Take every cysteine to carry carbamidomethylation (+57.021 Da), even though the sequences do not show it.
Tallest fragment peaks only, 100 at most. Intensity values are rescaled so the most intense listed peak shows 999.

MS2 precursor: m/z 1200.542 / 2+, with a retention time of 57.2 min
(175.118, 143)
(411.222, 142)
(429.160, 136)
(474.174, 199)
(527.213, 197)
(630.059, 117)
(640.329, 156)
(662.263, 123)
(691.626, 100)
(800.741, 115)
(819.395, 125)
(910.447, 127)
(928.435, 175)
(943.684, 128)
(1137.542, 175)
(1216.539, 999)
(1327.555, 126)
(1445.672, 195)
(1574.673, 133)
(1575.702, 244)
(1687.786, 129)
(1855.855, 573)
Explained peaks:
175.118 → y1
819.395 → y7
1216.539 → y11
1445.672 → y13
1574.673 → y14
1687.786 → y15
1855.855 → y17
928.435 → y17++
474.174 → b5
1327.555 → y12-NH3
527.213 → b6-H2O
411.222 → internal PALE
640.329 → internal PALETQ
Peptide call: TDDAAAPALETQPQGDEEDIASR
Match probability: 90%
Calculated monoisotopic mass: 2399.0725 Da
Intensity explained: 72%
Backbone bonds with an ion: 8 of 22
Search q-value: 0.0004
From protein: SPARC-related modular calcium-binding protein 2 (SMOC2, Q9H3U7)
Species: Homo sapiens
Order not shown by the fragments: T1-A5, P7-A8, T11-Q12, P13-D16, E17-S22

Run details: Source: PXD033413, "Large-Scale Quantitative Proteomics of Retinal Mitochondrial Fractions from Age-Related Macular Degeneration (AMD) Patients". The material is from Homo sapiens. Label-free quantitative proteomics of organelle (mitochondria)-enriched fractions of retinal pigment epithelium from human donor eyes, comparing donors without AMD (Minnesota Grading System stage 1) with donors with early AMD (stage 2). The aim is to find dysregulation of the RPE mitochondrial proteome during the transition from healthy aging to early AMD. Cleaved with trypsin. The instrument was Orbitrap Fusion Lumos.